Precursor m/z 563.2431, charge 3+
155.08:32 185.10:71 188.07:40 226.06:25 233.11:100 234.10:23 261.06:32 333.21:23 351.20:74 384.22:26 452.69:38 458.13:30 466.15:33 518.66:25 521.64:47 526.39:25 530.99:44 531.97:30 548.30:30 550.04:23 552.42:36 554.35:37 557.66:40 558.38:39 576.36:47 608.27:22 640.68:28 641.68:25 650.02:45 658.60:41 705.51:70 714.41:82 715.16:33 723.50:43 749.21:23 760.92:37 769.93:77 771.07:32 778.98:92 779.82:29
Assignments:
  185.10 y(1)
  351.20 y(2)
  466.15 y(3)
  452.69 y(6)²⁺
  521.64 y(7)²⁺
  650.02 y(9)²⁺
  714.41 y(10)²⁺
  778.98 y(11)²⁺
  261.06 b(2)
  554.35 b(8)²⁺
  333.21 y(2)-H2O
  749.21 y(5)-H2O
  233.11 a(2)
Assignment: MEEEQHHWDDR(+10.01)R(+10.01)
Certainty: very strong, 99%
Elemental formula: C56[13C]12H98N16[15N]8O24S | Calculated mass: 1686.7072 Da | Share of listed intensity explained: 42% | Bonds covered: 9 of 11 | Taxon: Homo sapiens

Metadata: Taxon: Homo sapiens. The instrument used was Orbitrap Fusion. The fragment scans are low resolution (about ±0.5 m/z).